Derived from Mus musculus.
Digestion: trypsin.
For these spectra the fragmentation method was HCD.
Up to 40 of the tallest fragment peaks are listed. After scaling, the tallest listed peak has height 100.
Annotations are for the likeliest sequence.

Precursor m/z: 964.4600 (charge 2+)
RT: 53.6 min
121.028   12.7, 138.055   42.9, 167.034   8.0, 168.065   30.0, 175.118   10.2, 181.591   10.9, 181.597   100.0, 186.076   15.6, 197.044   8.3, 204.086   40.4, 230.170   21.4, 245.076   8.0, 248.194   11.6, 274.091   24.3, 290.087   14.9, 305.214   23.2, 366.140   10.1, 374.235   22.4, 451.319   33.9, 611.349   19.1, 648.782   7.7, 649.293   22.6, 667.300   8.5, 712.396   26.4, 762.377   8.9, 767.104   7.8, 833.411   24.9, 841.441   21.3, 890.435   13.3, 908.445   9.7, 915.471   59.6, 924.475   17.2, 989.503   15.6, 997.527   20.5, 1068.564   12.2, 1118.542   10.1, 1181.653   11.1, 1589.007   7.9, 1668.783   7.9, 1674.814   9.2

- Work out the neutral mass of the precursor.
  Take the m/z, subtract 1.00728, multiply what remains by 2, and you get 1926.905 Da.

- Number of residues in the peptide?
  Residue count: 11.

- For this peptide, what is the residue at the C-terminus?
  The residue is lysine (K).

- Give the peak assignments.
  tag ion	305.214
y1	451.319
y2	611.349
b3-H3PO4	649.293
y3	712.396
b4-H3PO4	762.377
b5-H3PO4	833.411
y4	841.441
b6-H3PO4	890.435
precursor-H3PO4 2+	915.471
b7-H3PO4	989.503
y6	997.527
y7	1068.564
b8-H3PO4	1118.542
y8	1181.653

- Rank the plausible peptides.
  (tmtpro)-S(ph)C(cam)DLAGVETC(cam)K(tmtpro) (almost certain)

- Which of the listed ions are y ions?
  y1, y2, y3, y4, y6, y7 and y8.